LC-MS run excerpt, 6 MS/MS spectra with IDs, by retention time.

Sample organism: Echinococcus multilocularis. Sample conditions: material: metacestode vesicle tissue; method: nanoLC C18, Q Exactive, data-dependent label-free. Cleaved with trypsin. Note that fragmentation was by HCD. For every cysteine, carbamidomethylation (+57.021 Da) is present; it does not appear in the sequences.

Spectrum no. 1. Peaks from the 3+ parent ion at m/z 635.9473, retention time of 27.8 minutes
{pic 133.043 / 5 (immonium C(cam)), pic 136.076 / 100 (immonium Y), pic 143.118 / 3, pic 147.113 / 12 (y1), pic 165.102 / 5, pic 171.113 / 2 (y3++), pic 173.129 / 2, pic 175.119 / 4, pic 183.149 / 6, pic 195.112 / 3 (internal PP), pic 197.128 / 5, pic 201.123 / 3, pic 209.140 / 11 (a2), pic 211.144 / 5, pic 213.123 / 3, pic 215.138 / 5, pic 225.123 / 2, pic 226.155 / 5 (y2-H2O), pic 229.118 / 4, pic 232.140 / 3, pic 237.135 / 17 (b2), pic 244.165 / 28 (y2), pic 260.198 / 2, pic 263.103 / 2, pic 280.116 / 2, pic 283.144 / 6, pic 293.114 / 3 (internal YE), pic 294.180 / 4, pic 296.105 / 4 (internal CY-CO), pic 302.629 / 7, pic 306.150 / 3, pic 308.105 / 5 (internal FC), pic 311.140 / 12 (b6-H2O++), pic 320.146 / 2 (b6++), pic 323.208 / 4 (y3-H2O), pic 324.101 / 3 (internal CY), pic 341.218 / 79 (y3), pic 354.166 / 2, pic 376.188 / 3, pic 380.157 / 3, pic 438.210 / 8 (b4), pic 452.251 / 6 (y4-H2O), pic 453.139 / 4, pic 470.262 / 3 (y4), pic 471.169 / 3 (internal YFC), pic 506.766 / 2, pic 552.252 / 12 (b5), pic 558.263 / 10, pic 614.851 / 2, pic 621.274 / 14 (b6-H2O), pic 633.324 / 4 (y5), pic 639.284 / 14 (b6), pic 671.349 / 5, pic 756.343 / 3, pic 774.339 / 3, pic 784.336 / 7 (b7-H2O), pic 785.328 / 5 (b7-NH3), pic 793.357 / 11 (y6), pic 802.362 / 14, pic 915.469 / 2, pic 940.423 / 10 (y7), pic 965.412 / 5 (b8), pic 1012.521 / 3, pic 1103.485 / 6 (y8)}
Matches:
#1 HVSNNSYYFCYEPPK isolated at M+1 | 0.99
Monoisotopic mass: 1903.8199 Da | Matched intensity: 75% | Bonds covered: 12 of 14 | Neutral mass: 1904.820 Da (M+1 peak)

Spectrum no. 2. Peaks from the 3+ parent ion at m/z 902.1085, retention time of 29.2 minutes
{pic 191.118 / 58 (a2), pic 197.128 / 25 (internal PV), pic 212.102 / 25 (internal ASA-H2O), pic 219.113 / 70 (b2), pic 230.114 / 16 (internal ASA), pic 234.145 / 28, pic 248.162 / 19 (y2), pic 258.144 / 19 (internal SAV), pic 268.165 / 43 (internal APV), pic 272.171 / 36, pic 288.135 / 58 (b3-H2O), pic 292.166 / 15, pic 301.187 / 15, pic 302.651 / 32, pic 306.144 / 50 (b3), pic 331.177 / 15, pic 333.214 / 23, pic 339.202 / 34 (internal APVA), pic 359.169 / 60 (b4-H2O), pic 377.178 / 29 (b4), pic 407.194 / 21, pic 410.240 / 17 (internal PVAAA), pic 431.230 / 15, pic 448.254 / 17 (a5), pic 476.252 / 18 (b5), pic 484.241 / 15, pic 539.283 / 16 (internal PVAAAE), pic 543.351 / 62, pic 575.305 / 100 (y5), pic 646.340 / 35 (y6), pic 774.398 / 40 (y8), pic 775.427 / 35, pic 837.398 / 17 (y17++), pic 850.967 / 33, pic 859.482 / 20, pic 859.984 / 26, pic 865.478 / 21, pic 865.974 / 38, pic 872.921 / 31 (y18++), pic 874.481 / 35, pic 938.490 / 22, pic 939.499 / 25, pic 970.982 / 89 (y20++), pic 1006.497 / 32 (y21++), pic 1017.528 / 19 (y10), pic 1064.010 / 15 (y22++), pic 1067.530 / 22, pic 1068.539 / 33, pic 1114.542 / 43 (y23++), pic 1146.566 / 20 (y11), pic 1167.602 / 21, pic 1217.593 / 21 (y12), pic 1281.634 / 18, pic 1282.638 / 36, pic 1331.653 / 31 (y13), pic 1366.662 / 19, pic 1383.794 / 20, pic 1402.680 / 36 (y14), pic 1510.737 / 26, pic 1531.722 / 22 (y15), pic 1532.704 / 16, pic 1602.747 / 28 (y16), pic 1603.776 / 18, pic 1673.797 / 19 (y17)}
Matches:
#1 FASAVTDAPVAAAEANAEDKGAAPTETK isolated at M+1 | 0.99
Monoisotopic mass: 2702.3035 Da | Matched intensity: 61% | Bonds covered: 20 of 27 | Neutral mass: 2703.304 Da (M+1 peak)

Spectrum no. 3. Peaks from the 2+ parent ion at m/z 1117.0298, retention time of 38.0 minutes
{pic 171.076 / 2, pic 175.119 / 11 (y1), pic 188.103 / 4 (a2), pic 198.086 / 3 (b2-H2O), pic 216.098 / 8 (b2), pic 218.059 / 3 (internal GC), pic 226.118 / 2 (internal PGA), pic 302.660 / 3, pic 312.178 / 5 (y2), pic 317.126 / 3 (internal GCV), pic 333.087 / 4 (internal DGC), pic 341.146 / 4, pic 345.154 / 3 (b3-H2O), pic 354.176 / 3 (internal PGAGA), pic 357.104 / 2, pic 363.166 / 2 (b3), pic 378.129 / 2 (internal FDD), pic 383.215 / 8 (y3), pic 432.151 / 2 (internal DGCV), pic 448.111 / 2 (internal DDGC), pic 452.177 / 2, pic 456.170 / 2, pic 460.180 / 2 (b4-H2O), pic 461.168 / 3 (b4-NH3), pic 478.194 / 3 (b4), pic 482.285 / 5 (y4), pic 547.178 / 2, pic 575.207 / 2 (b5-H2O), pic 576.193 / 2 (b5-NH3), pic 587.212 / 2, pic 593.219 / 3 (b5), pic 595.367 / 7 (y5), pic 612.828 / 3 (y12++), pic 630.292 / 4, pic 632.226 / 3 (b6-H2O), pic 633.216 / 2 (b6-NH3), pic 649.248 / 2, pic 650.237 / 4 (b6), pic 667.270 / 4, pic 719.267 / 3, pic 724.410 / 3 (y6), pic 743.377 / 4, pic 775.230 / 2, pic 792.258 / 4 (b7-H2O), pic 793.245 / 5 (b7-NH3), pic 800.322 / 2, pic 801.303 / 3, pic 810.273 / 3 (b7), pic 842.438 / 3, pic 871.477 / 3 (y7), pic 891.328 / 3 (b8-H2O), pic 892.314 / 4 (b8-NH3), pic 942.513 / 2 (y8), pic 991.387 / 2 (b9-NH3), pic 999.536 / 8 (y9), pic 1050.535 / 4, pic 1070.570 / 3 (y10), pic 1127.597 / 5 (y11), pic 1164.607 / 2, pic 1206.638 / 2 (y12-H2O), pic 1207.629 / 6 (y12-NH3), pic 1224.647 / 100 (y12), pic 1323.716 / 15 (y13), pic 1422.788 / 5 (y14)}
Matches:
#1 NTFDDGCVVPGAGAFEIVAHR isolated at M+1 | 0.99
Monoisotopic mass: 2231.0430 Da | Matched intensity: 84% | Bonds covered: 19 of 20 | Neutral mass: 2232.045 Da (M+1 peak)

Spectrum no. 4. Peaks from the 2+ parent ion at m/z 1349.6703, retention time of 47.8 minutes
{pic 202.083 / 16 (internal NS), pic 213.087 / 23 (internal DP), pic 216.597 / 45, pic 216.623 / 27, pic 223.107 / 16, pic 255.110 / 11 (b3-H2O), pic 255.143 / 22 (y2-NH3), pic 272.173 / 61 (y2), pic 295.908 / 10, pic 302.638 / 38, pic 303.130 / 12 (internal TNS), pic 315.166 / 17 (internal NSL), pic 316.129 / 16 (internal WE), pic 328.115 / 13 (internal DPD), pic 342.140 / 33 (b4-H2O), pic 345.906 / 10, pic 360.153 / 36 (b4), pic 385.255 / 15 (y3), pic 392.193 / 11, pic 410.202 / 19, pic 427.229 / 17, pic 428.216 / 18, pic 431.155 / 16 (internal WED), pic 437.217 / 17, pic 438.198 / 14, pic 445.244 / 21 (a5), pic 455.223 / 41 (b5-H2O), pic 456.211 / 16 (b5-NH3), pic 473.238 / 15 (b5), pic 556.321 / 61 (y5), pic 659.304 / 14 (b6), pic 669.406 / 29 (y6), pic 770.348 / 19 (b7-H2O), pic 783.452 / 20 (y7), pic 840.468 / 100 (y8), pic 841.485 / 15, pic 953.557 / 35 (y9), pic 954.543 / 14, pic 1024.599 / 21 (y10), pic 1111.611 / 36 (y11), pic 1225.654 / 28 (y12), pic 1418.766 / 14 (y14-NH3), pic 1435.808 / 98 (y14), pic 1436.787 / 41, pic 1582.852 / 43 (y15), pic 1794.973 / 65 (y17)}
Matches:
#1 GTNSLWEDPDFPLNSAIGNIGNLPR isolated at M+1 | 0.99
Monoisotopic mass: 2696.3194 Da | Matched intensity: 76% | Bonds covered: 16 of 24 | Neutral mass: 2697.326 Da (M+1 peak)

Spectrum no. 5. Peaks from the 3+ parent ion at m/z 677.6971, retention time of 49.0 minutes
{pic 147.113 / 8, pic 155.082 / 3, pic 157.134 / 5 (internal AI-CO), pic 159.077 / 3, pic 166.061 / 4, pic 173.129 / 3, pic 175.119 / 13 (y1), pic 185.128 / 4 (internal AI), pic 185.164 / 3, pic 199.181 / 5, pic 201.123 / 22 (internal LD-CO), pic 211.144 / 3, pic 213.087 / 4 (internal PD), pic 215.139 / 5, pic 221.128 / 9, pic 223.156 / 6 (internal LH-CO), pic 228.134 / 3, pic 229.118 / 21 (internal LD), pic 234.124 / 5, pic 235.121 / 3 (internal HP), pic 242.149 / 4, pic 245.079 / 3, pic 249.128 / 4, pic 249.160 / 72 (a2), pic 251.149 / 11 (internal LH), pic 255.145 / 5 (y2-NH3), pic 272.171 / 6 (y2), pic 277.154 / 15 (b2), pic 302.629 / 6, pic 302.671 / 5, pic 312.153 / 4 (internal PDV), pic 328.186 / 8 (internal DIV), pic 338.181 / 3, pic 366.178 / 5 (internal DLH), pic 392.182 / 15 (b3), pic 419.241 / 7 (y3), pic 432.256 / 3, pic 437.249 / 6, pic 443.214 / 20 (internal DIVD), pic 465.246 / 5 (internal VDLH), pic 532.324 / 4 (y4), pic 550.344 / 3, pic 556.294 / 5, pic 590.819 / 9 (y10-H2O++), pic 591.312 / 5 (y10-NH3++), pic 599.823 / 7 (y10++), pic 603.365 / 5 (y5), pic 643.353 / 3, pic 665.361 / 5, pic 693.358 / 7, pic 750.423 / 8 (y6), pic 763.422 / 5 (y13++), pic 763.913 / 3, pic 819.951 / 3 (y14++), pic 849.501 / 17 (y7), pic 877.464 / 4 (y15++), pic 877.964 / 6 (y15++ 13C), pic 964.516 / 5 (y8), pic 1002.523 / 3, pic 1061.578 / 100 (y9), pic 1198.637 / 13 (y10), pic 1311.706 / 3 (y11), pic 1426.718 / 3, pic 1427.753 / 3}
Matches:
#1 YLDIVDLHPDVFAIFPR isolated at M+1 | 0.99
Monoisotopic mass: 2029.0673 Da | Matched intensity: 78% | Bonds covered: 14 of 16 | Neutral mass: 2030.069 Da (M+1 peak)

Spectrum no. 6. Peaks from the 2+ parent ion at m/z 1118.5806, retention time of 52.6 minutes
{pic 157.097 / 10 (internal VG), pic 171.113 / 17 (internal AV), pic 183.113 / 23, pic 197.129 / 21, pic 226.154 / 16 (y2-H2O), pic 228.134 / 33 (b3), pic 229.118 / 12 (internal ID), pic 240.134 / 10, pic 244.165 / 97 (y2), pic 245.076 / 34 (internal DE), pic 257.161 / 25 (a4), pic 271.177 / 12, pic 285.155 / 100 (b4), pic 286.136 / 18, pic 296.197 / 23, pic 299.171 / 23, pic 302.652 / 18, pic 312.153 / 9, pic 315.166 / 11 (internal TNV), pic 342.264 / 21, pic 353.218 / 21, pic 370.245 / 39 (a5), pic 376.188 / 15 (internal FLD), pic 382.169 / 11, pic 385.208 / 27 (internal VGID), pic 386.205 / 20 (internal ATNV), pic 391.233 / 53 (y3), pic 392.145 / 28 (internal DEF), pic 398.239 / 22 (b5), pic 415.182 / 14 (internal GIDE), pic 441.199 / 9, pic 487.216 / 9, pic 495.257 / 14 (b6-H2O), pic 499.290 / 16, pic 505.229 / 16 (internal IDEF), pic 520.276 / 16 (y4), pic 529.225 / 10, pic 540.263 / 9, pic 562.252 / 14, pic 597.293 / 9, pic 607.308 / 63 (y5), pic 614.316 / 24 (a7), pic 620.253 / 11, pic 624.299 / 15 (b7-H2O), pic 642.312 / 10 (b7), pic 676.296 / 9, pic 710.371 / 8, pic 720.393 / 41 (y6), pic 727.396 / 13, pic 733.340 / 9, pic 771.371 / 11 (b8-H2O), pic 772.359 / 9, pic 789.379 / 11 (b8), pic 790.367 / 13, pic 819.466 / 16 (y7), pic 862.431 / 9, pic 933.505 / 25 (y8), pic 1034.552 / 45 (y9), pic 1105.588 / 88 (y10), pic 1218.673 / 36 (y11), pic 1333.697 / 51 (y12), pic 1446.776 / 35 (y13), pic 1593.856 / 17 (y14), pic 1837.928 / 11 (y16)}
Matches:
#1 GAVGIDEFLDIATNVLSEFPK isolated at M+1 | 0.99
Monoisotopic mass: 2234.1471 Da | Matched intensity: 75% | Bonds covered: 16 of 20 | Neutral mass: 2235.147 Da (M+1 peak)